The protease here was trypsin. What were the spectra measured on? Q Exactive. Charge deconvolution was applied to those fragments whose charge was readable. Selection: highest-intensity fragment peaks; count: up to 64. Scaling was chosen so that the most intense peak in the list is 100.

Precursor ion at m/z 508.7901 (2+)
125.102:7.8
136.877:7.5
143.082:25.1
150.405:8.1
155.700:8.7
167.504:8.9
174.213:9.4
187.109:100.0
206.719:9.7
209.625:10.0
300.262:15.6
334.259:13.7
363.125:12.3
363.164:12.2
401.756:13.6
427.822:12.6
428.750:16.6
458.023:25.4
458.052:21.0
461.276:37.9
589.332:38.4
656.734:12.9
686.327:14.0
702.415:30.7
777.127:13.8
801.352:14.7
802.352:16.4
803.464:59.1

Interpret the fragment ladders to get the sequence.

Neutral mass 1015.566 Da (precursor m/z 508.7901, 2+).

We read the y series from the C-terminus, starting from water plus a proton (19.018):
y 461.276: +442.258 = unidentified residues
y 589.332: +128.056 = Q
y 702.415: +113.083 = L/I
y 803.464: +101.049 = T
Spacing between the final y ion and MH+: 213.11 = a mass that would fit G + R, or N + V

Sequence with mass gaps: (213.11 Da)TLQ(442.258 Da). Each L may be isoleucine.

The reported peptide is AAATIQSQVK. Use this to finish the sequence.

- AAA: calculated 213.111, observed 213.11
- SQVK: calculated 442.254, observed 442.258
Peptide mass: 1015.566 Da (calculated).

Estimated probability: 99%
Peak labels: b(2) = 143.08; y(8)-H2O++ = 428.75; y(4) = 461.28; y(5) = 589.33; y(6) = 702.42; y(7) = 803.46